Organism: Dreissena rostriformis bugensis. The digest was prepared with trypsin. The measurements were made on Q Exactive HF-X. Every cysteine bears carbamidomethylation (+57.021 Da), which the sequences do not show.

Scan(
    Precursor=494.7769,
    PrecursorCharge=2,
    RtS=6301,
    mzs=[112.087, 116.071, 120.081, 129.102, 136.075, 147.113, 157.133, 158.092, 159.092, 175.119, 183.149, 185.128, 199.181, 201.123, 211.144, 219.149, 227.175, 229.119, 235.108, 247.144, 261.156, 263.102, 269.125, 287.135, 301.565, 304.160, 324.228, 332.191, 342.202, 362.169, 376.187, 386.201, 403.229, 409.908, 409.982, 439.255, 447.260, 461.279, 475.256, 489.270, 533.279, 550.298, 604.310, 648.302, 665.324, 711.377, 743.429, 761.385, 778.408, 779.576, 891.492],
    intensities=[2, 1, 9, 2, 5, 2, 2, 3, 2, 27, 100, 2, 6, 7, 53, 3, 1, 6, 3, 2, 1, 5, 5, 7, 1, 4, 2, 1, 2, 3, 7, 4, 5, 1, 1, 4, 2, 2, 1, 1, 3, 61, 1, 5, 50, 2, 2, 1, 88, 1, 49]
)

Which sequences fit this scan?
{"PLIDFVER": 0.99}

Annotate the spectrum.
112.087: immonium R-NH3, 120.081: immonium F, 158.092: y(1)-NH3+, 175.119: y(1)+, 183.149: a(2)+, 199.181: int LI-CO, 201.123: int ID-CO, 211.144: b(2)+, 219.149: int FV-CO, 227.175: int LI, 229.119: int ID, 235.108: int DF-CO, 247.144: int FV, 263.102: int DF, 287.135: y(2)-NH3+, 304.160: y(2)+, 324.228: b(3)+, 342.202: int LID, 362.169: int DFV, 376.187: int IDF, 386.201: y(3)-NH3+, 403.229: y(3)+, 439.255: b(4)+, 475.256: int IDFV, 489.270: int LIDF, 550.298: y(4)+, 648.302: y(5)-NH3+, 665.324: y(5)+, 761.385: y(6)-NH3+, 778.408: y(6)+, 891.492: y(7)+